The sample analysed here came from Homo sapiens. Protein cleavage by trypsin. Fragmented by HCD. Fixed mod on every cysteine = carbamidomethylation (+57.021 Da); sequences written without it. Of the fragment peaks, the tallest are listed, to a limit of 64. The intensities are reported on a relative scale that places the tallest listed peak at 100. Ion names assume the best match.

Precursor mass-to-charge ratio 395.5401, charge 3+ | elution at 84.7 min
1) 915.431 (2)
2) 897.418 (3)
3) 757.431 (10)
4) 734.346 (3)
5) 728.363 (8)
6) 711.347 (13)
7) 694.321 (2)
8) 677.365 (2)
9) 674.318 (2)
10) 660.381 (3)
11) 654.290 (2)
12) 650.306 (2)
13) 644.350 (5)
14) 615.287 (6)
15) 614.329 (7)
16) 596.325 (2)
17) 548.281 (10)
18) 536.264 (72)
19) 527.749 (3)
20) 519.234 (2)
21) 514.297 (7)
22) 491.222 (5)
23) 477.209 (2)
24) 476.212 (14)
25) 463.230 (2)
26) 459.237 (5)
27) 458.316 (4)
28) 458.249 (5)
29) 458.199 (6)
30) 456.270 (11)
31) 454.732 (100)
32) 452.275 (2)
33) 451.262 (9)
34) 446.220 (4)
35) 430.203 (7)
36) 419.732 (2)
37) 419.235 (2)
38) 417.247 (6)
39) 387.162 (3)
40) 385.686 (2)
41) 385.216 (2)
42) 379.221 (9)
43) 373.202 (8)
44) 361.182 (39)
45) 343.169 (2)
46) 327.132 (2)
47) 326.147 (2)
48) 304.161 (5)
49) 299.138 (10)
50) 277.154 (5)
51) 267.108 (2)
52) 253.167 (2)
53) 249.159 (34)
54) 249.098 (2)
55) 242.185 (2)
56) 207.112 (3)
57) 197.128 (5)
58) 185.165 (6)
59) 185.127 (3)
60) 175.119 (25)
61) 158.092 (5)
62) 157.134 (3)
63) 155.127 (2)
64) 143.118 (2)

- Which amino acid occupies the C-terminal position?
  The residue is arginine (R).

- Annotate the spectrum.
  y(7)++ (454.732), y(8)++ (536.264), y(3) (361.182), a(2) (249.159), y(1) (175.119), y(4) (476.212), internal YY-CO (299.138), internal YLRN[+0.9840] (548.281), y(6)++ (373.202), y(6)-NH3 (728.363), y(5)-NH3 (615.287), y(4)-H2O (458.199), y(1)-NH3 (158.092), y(2) (304.161), b(2) (277.154), y(7)-NH3++ (446.220), y(8)-NH3++ (527.749), internal YY (327.132), y(3)-H2O (343.169), internal LRN[+0.9840] (385.216)

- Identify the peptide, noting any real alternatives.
  LYYLRN[+0.9840]GER (99%)

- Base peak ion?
  The ion y(7)++ accounts for m/z 454.732: the last 7 residues (YLRNGER), charge 2+.

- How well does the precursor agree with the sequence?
  The error is -0.1 ppm relative to the theoretical m/z of 395.5401.

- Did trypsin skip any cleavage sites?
  The number of missed sites is 1: after R5.